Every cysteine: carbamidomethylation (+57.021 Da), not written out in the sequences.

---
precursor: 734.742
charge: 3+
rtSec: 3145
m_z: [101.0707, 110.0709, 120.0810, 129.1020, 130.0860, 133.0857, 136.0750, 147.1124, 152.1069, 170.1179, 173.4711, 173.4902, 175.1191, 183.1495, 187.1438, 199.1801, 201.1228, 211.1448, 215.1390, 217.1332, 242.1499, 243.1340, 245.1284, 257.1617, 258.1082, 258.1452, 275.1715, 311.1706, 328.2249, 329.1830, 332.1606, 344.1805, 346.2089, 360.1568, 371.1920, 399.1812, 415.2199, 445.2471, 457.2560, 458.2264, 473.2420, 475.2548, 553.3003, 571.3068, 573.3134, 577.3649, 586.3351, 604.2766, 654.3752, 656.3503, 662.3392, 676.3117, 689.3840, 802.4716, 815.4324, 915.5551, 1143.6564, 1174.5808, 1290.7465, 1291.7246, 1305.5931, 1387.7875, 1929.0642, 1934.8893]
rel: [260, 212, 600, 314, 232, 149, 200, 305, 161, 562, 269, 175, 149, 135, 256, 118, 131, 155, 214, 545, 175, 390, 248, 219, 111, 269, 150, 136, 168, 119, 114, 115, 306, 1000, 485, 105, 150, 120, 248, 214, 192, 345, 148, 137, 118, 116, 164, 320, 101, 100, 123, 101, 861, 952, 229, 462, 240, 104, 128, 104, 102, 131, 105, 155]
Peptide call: IEQLSPFPFDLLLK(+86.04)EAQK
Reliability: fairly confident, 90%
PTMs: hydroxyisobutyrylation on K14
Formula: C104H164N22O30
Monoisotopic mass: 2201.1984 Da
Matched intensity: 72%
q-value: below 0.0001
Protein match: 2-oxoglutarate dehydrogenase complex component E1 (Ogdh, Q60597)
Location: 930-947
Organism: Mus musculus
Neutral mass: 2201.204 Da
Assigned peaks:
y1+: 147.1124
y2+: 275.1715
y3+: 346.2089
y4+: 475.2548
y5+: 689.3840
y6+: 802.4716
y7+: 915.5551
y9+: 1143.6564
y10+: 1290.7465
y11+: 1387.7875
b2+: 243.1340
b3+: 371.1920
b5+: 571.3068
b7+: 815.4324
b10+: 1174.5808
y1-H2O+: 129.1020
y1-NH3+: 130.0860
y2-H2O+: 257.1617
y2-NH3+: 258.1452
y3-NH3+: 329.1830
y4-NH3+: 458.2264
b5-H2O+: 553.3003
a2+: 215.1390
internal LS: 201.1228
internal PF-CO: 217.1332
internal QL: 242.1499
internal PF: 245.1284
internal EQ: 258.1082
internal LK(+86.04): 328.2249
internal SPF: 332.1606
internal K(+86.04)E: 344.1805
internal PFD: 360.1568
internal K(+86.04)EA: 415.2199
internal LSPF: 445.2471
internal PFDL: 473.2420
internal PFPFD: 604.2766
imm. Q: 101.0707
imm. F: 120.0810

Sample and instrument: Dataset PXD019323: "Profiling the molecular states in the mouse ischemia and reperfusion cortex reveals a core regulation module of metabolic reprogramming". This sample is of Mus musculus origin. Brain tissue lysed in 8 M urea, reduced, alkylated, trypsin digested; lactylpeptides enriched with pan anti-lactyllysine antibody beads; nanoLC (EASY-nLC 1000, 15 cm C18) on Q Exactive Plus, DDA top 12. The protease here was trypsin. Instrument: Q Exactive Plus; fragmentation: HCD.